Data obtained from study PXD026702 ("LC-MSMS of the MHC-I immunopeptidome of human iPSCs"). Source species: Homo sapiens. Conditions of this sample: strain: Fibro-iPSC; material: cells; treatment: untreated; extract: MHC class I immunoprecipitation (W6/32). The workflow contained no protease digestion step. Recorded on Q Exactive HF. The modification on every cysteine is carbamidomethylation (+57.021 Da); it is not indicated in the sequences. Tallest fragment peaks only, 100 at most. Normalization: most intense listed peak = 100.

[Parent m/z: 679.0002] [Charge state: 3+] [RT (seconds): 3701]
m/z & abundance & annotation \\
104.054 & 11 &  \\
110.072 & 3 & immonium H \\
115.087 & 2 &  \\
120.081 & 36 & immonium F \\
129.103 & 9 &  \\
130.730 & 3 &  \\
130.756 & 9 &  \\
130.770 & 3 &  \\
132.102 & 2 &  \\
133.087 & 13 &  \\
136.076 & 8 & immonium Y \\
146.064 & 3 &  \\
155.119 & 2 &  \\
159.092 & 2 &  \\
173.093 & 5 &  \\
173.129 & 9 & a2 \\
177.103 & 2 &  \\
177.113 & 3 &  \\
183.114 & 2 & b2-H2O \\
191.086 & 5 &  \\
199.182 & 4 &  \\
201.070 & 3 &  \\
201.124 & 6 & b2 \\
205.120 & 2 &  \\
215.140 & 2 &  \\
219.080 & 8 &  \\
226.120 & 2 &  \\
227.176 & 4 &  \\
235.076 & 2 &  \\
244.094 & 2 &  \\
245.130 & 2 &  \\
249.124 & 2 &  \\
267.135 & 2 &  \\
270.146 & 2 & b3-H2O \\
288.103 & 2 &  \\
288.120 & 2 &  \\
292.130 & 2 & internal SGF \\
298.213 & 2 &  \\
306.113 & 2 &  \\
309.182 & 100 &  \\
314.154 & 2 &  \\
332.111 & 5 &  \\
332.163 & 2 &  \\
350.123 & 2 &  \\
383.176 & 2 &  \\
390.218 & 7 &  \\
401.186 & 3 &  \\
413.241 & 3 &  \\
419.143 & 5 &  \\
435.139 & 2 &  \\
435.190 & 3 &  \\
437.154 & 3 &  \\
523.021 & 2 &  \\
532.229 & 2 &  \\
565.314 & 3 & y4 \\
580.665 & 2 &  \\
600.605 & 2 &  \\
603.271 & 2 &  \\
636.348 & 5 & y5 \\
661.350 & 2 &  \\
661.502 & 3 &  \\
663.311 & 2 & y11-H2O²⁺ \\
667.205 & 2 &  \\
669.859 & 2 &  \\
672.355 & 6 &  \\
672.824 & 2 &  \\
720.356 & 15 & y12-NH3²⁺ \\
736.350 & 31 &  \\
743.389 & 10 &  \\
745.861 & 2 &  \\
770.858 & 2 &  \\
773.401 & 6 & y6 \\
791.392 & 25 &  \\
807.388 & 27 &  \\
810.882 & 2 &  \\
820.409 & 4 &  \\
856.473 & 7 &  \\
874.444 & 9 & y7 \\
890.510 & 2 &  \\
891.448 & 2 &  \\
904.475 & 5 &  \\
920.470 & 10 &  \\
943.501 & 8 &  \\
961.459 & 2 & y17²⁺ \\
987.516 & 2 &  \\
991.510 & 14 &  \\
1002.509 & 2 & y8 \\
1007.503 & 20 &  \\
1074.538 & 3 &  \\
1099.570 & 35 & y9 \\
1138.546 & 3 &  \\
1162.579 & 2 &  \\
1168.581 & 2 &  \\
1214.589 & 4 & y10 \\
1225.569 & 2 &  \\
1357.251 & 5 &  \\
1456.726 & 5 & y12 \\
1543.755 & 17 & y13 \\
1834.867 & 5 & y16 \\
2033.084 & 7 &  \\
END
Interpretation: LSSGFSLEDPQTHANRIY (0.99)
Explained intensity: 27%; Protein match: Heat shock protein HSP 90-alpha (HSP90AA1, P07900); Position in protein: 672-689; Residues the ladder does not order: S3-F5, L7-E8, N15-Y18